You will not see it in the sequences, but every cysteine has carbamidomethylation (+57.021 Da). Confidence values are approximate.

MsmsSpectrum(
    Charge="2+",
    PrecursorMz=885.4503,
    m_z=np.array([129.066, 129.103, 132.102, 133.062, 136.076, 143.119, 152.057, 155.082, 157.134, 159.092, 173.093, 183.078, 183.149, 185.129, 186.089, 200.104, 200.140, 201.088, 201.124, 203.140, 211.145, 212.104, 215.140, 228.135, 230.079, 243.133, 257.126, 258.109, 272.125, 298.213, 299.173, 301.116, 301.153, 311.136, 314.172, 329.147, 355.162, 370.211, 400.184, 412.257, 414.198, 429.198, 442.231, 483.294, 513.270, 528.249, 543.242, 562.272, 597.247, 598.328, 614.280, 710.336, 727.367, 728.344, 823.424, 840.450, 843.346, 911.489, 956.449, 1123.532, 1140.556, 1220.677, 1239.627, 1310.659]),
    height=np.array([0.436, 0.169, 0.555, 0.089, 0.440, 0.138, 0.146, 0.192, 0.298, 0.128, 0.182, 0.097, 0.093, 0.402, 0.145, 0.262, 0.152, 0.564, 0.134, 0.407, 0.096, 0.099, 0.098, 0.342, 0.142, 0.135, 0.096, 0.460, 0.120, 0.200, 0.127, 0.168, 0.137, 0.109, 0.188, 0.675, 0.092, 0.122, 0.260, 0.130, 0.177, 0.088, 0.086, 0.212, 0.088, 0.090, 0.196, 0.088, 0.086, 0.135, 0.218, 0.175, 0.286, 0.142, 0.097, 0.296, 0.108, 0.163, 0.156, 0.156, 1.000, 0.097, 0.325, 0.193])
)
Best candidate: ALINADELANDVAGAEAL (near certain)
Modifications: none; Monoisotopic mass: 1768.8843 Da; Backbone bonds with an ion: 12 of 17; From protein: Spectrin alpha chain, non-erythrocytic 1 (Sptan1, P16546); Termini: one end was not made by the enzyme; Order not shown by the fragments: A1-L2, D6-E7, N10-D11, G14-E16
Marked peaks: 132.10 [y1+], 203.14 [y2+], 185.13 [b2+], 298.21 [b3+], 412.26 [b4+], 483.29 [b5+], 727.37 [b7+], 840.45 [b8+], 911.49 [b9+], 1140.56 [b11+], 1239.63 [b12+], 1310.66 [b13+], 314.17 [y3-H2O+], 442.23 [y5-H2O+], 513.27 [y6-H2O+], 710.34 [b7-NH3+], 823.42 [b8-NH3+], 1123.53 [b11-NH3+], 157.13 [a2+], 200.10 [internal-AGA], 228.14 [internal-VAG], 258.11 [internal-GAE], 272.13 [internal-AEA], 299.17 [internal-INA], 301.12 [internal-NAD], 329.15 [internal-NDV], 400.18 [internal-ANDV], 414.20 [internal-INAD], 429.20 [internal-ADEL]

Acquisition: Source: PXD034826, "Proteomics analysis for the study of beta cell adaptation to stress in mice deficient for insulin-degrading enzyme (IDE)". Organism: Mus musculus. Conditions of this sample: strain: NOD; material: pancreatic islets. Digestion enzyme: trypsin. MS/MS acquired on timsTOF. These are deconvoluted peaks, so an ion of higher charge, the precursor included, can appear at its 1+ m/z.